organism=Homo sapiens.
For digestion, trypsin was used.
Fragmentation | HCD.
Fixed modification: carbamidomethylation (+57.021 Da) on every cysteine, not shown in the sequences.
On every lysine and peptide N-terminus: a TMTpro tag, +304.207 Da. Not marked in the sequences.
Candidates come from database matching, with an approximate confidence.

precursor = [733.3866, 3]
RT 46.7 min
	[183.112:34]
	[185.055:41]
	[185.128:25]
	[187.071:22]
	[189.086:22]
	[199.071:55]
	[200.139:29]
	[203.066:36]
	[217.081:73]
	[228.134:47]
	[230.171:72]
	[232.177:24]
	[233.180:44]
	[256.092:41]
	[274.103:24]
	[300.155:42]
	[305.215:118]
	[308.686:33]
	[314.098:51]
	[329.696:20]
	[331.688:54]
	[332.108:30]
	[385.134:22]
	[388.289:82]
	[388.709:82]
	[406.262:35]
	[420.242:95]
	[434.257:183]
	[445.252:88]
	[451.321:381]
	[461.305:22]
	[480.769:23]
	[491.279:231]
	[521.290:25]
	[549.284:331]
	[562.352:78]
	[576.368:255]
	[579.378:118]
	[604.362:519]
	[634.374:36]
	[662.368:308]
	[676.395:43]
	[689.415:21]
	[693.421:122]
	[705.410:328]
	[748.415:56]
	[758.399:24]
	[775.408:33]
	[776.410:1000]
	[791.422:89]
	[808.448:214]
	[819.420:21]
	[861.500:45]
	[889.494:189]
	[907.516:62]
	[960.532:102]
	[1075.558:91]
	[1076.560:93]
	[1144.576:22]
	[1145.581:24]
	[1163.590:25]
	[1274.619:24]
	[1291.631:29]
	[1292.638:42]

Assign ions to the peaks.
776.41: b4
451.32: y1
549.28: b2
662.37: b3
808.45: y4
889.49: b5
693.42: y3
305.22: whole tag
579.38: y2
960.53: b6
420.24: b1
1076.56: b7 M+1
1075.56: b7
791.42: y4-NH3
445.25: y5-H2O++
562.35: y2-NH3
217.08: int SE
907.52: y5
748.42: a4
199.07: int SE-H2O
314.10: int DSE-H2O
228.13: int LN
861.50: a5
676.40: y3-NH3
300.16: int LAD
1292.64: y9-NH3
185.06: int DS-H2O
256.09: int ADS-H2O
203.07: int DS
634.37: a3
332.11: int DSE
200.14: int LN-CO
1291.63: b9
521.29: a2
185.13: int LA
758.40: b4-H2O
1145.58: b8-H2O M+1
274.10: int ADS
1144.58: b8-H2O
189.09: int SE-CO
187.07: int AD

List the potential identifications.
1) DELNLADSEVDNQK (99%)

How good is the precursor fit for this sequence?
Error +0.9 ppm vs. calculated m/z 733.3859.

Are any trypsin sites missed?
No site was missed.

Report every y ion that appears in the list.
y1, y2, y3, y4 and y5.